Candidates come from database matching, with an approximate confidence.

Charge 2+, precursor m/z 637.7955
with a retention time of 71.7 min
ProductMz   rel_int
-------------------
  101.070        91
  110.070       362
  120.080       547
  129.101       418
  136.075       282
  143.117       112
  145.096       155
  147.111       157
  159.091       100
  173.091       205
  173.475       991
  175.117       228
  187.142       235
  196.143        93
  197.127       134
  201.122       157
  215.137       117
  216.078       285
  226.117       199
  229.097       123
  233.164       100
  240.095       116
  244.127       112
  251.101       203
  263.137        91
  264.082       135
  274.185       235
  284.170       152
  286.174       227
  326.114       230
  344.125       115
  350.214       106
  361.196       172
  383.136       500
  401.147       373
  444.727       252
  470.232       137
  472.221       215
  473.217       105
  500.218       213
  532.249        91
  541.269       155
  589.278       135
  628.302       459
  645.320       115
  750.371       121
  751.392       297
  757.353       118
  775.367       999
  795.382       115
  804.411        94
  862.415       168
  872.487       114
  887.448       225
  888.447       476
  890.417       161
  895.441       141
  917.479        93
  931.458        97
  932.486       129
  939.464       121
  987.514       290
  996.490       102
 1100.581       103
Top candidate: C(pyrocam)LSGVFSAGEHK (70%)
Assigned peaks:
- y1 +K, 147.111
- y2 +H, 284.170
- y4 +GE, 470.232
- y5 +A, 541.269
- y6 +S, 628.302
- y7 +F, 775.367
- y9 +GV, 931.458
- b3 +C(pyrocam)LS, 344.125
- b4 +G, 401.147
- b5 +V, 500.218
- y1-H2O, 129.101
- y7-H2O, 757.353
- b3-H2O, 326.114
- b4-H2O, 383.136
- a2, 229.097
- a5, 472.221
- int SGV-H2O, 226.117
- int SGV, 244.127
- imm H, 110.070
- imm F, 120.080

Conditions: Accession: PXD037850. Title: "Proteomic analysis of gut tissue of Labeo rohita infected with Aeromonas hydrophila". The sample under study is from Labeo rohita. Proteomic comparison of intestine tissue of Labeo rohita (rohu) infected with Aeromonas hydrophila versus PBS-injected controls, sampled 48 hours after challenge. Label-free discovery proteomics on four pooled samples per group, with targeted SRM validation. Conditions of this sample: material: intestine tissue; treatment: vehicle (PBS injection); time: 48 hours post infection. The peptides come from proteins digested with trypsin. MS instrument: Orbitrap Fusion | fragmentation: HCD.